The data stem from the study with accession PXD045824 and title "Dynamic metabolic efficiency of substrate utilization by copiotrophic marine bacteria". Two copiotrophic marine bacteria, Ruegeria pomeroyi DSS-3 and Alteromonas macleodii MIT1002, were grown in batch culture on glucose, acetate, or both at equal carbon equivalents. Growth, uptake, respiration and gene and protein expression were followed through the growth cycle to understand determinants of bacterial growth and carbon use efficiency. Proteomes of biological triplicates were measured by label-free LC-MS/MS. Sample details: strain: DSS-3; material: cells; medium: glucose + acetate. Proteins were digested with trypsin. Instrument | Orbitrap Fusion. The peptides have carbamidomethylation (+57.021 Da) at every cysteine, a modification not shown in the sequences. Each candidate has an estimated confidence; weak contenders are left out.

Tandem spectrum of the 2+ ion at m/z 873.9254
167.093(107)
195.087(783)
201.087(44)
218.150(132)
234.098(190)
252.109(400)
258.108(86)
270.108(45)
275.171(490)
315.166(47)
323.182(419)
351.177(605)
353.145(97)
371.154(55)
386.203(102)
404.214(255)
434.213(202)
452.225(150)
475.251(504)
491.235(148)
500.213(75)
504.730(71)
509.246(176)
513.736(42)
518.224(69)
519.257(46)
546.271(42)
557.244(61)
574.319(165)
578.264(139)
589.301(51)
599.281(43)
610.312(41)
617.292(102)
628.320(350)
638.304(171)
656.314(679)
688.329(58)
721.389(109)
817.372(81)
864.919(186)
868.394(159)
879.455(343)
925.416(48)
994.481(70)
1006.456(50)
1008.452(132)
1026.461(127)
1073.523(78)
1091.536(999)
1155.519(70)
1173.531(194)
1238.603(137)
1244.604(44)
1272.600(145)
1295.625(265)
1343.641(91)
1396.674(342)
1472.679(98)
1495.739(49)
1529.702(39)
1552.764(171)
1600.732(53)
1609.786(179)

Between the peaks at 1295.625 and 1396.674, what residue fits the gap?
Between the peaks lies a gap of 101.049, matching threonine (T), for which the residue mass is 101.048.

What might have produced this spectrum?
  HGGVTGFPDGTFVAEGAK - 99%

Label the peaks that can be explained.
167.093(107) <a2>
195.087(783) <b2>
201.087(44) <int. AE>
218.150(132) <y2>
234.098(190) <b3-H2O>
252.109(400) <b3>
258.108(86) <int. AEG>
270.108(45) <int. PDG>
275.171(490) <y3>
315.166(47) <int. GGVT>
323.182(419) <a4>
351.177(605) <b4>
353.145(97) <unassigned>
371.154(55) <int. PDGT>
386.203(102) <y4-H2O>
404.214(255) <y4>
434.213(202) <b5-H2O>
452.225(150) <b5>
475.251(504) <y5>
491.235(148) <b6-H2O>
500.213(75) <unassigned>
504.730(71) <b11-H2O++>
509.246(176) <b6>
513.736(42) <b11++>
518.224(69) <int. PDGTF>
519.257(46) <unassigned>
546.271(42) <y11++>
557.244(61) <unassigned>
574.319(165) <y6>
578.264(139) <b12-H2O++>
589.301(51) <unassigned>
599.281(43) <unassigned>
610.312(41) <unassigned>
617.292(102) <int. PDGTFV>
628.320(350) <a7>
638.304(171) <b7-H2O>
656.314(679) <b7>
688.329(58) <unassigned>
721.389(109) <y7>
817.372(81) <unassigned>
864.919(186) <precursor-H2O++>
868.394(159) <b9>
879.455(343) <y9>
925.416(48) <b10>
994.481(70) <y10>
1006.456(50) <unassigned>
1008.452(132) <b11-H2O>
1026.461(127) <b11>
1073.523(78) <y11-H2O>
1091.536(999) <y11>
1155.519(70) <b12-H2O>
1173.531(194) <b12>
1238.603(137) <y12>
1244.604(44) <a13>
1272.600(145) <b13>
1295.625(265) <y13>
1343.641(91) <b14>
1396.674(342) <y14>
1472.679(98) <b15>
1495.739(49) <y15>
1529.702(39) <b16>
1552.764(171) <y16>
1600.732(53) <b17>
1609.786(179) <y17>

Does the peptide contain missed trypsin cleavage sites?
There are none.